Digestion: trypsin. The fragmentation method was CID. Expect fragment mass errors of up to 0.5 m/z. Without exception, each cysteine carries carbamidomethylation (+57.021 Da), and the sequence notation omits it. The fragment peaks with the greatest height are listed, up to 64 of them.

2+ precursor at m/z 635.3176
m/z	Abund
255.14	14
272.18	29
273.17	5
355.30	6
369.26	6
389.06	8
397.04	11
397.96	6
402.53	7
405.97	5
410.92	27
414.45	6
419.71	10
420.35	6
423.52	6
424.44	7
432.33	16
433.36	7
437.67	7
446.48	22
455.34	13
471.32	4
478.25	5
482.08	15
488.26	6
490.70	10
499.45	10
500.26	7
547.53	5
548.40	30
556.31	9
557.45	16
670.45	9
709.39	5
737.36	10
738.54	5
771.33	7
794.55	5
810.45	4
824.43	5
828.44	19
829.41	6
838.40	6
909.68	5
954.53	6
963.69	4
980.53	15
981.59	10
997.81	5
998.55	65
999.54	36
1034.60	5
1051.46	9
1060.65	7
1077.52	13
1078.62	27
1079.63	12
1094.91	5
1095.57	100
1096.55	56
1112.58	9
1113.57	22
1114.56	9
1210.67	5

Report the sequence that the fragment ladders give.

With m/z 635.3176 and charge 2+, the precursor has a neutral mass of 1268.621 Da.

y series, read from the C-terminus, starting from water plus a proton (19.018):
y(n) 432.33: +413.31 = residues not identified by this step
y(n) 670.45: +238.12 = a gap that may be H + T (this step gives no order)
y(n) 771.33: +100.88 = T
y(n) 828.44: +57.11 = G
y(n) 998.55: +170.11 = a gap that may be A + V, or G + L/I (this step gives no order)
y(n) 1113.57: +115.02 = D
The last y ion falls 156.06 short of MH+, which corresponds to R

b series, reading in from the N-terminus, initial value a proton (1.007):
b2 272.18: +271.17 = a gap that may be D + R (this step gives no order)
b(n) 499.45: +227.27 = a gap that may be A + R, or K/Q + V, or L/I + N (this step gives no order)
b(n) 737.36: +237.91 = a gap that may be H + T (this step gives no order)
b(n) 838.40: +101.04 = T
b(n) 980.53: +142.13 = tentatively A + A
b(n) 1095.57: +115.04 = D
From the final b ion to the full peptide (MH+, water subtracted): 156.05 = R

Across the two ladders, b 737.36 to the complement of y 670.45: 137.17 = H

Reading, N- to C-terminus: RD{170.11}GTHT{142.13}DR (unresolved stretches are given as masses).

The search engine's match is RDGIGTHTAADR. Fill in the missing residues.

170.11 = GI (calculated 170.106)
142.13 = AA (calculated 142.074)
Total: 1268.622 Da calculated, 1268.621 Da from the precursor.

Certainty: 99%
Fragment matches: {"1095.57": "b11", "998.55": "y10", "1096.55": "b11 M+1", "999.54": "y10 M+1", "548.40": "b11^2+ or y11-18^2+", "272.18": "b2", "1078.62": "b11-17", "1113.57": "y11", "828.44": "y8", "557.45": "y11^2+", "432.33": "y4", "980.53": "b10", "255.14": "b2-17", "455.34": "b9^2+", "1077.52": "b11-18", "1079.63": "b11-17 M+1", "981.59": "b10 M+1", "737.36": "b7", "490.70": "b10^2+ or y10-18^2+", "499.45": "b5", "670.45": "y6", "1114.56": "y11 M+1", "771.33": "y7", "829.41": "y8 M+1", "838.40": "b8", "709.39": "a7", "738.54": "b7 M+1"}